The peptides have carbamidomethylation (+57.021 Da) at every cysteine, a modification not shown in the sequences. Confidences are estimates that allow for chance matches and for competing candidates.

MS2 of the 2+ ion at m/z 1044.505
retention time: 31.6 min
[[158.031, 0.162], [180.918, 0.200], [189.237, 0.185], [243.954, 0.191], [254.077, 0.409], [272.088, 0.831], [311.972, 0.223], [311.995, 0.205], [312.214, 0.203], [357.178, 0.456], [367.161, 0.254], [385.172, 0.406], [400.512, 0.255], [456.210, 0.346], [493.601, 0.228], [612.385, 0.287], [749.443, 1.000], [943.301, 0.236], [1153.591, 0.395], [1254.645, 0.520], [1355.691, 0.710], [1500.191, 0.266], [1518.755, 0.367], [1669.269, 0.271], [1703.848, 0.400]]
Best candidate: (+42.01)-NDIANYTTTTSDHGPVIAR
How sure: 80%
Close rivals: another sequence or form 20%
Measured neutral mass: 2086.995 Da
Annotated peaks: {"254.08": "b(2)-H2O", "272.09": "b(2)", "357.18": "a(3)", "367.16": "b(3)-H2O", "385.17": "b(3)", "456.21": "b(4)", "612.39": "y(6)", "749.44": "y(7)", "1153.59": "y(11)", "1254.65": "y(12)", "1355.69": "y(13)", "1518.76": "y(14)", "1703.85": "y(16)"}

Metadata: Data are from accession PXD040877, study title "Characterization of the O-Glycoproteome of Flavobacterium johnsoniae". The material is from Flavobacterium johnsoniae UW101. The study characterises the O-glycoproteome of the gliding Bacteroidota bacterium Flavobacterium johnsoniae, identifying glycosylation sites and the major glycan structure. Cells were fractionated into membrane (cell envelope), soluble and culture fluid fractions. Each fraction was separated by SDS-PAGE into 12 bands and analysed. Sample conditions: strain: UW101; extract: SDS-PAGE gel bands, trypsin digest. The proteins were cleaved with trypsin. Instrument for these spectra: Orbitrap Fusion Lumos.